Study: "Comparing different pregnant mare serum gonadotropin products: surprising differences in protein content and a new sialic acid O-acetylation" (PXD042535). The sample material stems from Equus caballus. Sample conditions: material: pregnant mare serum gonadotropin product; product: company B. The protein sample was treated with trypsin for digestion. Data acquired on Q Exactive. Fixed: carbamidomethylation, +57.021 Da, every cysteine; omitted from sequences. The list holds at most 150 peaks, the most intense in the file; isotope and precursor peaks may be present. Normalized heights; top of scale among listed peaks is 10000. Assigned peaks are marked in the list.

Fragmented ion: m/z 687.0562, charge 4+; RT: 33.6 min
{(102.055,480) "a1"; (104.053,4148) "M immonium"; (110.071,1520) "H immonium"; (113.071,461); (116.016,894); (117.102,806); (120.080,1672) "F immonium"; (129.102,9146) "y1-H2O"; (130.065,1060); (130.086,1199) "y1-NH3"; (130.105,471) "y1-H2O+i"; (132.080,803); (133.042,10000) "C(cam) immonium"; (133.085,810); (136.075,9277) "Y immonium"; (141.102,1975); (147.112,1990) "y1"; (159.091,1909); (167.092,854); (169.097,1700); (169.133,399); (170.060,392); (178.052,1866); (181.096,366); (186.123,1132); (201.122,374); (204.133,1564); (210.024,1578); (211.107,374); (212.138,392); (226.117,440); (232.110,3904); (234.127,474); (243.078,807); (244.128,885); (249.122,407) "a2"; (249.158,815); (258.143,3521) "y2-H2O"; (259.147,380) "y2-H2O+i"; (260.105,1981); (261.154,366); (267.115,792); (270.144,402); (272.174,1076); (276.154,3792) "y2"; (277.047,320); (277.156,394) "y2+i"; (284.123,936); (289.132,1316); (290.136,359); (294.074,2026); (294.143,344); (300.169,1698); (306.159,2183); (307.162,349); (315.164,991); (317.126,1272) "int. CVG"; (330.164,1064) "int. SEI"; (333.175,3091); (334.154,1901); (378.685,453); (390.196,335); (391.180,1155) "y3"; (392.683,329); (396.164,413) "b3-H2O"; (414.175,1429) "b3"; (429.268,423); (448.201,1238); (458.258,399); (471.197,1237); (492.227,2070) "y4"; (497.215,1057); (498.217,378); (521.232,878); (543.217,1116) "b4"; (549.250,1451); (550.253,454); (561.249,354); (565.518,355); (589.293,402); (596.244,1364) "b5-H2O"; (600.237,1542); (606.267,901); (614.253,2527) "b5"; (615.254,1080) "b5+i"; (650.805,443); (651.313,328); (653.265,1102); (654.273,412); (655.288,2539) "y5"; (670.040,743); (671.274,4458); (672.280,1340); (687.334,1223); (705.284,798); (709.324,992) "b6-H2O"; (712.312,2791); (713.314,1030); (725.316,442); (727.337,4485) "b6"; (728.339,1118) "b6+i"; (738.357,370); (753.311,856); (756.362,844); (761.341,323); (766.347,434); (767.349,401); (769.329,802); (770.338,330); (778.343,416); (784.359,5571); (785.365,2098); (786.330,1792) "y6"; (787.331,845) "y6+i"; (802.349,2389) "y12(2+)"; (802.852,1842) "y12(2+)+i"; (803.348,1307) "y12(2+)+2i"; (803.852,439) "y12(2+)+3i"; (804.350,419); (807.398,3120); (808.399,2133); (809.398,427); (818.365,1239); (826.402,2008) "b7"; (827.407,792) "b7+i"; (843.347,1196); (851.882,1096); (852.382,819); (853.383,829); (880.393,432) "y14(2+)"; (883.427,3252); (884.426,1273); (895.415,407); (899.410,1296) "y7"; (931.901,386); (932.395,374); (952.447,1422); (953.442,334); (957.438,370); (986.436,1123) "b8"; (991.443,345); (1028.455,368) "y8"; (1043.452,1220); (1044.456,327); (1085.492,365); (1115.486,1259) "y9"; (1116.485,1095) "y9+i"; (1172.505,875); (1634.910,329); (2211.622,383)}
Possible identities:
1. EFHEAIVCVGMDK[Glutaryl]SEIMYTDEK, probability 85%
Modified residues: glutarylation on K13 | Chemical formula: C118H181N27O42S3 | Mass error: -2.3 ppm | Intensity explained: 44% | Bond coverage: 16 of 21 | From protein: Lipocalin/cytosolic fatty-acid binding domain-containing protein (LOC100050100, A0A9L0RPN5) | Neutral mass: 2744.196 Da | Order taken from the database: E1-H3, V9-G10, M11-K13